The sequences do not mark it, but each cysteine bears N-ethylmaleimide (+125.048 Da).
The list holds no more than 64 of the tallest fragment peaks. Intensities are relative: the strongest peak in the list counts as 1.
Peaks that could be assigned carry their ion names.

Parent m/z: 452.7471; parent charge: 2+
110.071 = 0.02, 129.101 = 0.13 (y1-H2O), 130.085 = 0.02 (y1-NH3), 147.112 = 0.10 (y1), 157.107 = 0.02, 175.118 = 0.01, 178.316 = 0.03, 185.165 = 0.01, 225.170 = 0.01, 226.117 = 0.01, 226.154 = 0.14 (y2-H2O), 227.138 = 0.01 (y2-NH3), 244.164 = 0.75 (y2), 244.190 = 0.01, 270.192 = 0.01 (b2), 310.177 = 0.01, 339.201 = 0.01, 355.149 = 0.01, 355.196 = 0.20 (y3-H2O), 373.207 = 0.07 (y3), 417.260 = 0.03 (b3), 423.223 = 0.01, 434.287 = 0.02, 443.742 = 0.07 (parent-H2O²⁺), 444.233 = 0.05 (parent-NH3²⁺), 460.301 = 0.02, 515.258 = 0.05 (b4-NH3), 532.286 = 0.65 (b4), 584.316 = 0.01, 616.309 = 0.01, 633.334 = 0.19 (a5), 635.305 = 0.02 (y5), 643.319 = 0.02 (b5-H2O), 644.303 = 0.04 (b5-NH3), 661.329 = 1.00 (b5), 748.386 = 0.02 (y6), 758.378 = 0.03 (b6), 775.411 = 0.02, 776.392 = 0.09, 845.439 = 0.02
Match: RLFDEPK, probability 0.99
Chemical formula: C41H65N11O12
Theoretical neutral mass: 903.4814 Da
Precursor error: -2.0 ppm
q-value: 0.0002
Measured neutral mass: 903.480 Da
Stretches of unproven order: none

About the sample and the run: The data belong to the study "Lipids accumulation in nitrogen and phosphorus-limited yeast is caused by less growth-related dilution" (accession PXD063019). The study's record names Yarrowia lipolytica and Rhodotorula toruloides. Experimental condition: strain: IFO0880; material: cells; method: label-free data-dependent acquisition, Orbitrap Fusion Lumos. The protease here was trypsin. For these spectra the fragmentation method was HCD.